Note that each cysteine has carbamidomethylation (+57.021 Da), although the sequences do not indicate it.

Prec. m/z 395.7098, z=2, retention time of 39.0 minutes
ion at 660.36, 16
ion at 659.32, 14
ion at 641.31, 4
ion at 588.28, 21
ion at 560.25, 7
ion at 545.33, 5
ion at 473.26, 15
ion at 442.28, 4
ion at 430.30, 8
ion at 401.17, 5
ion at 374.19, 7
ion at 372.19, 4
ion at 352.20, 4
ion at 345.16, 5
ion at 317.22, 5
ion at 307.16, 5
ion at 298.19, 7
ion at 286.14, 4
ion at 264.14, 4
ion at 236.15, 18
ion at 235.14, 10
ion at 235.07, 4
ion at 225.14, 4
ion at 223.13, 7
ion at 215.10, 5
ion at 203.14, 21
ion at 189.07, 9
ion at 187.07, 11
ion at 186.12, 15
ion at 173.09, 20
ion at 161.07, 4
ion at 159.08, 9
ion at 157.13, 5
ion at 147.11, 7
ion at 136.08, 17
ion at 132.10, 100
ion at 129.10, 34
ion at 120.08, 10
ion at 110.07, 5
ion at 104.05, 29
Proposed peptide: GKGMVDAL (98%)
Molecular formula: C33H59N9O11S
Intensity explained: 56%
Bonds covered: 5 of 7
Residues the ladder does not order: G1-K2, G3-M4
Identified fragments:
y1 132.10
imm M 104.05
b6 588.28
y2 203.14
b2 186.12
b5 473.26
b7 659.32
DA internal 187.07
GM internal 189.07
DA-CO internal 159.08
b4 374.19
VD internal 215.10
GM-CO internal 161.07
VDA internal 286.14
b3-H2O 225.14
b7-H2O 641.31

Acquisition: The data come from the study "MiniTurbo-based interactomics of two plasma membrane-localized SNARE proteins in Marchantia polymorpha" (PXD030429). Species: Marchantia polymorpha. Digestion of the proteins employed trypsin. Instrument: Q Exactive, HCD.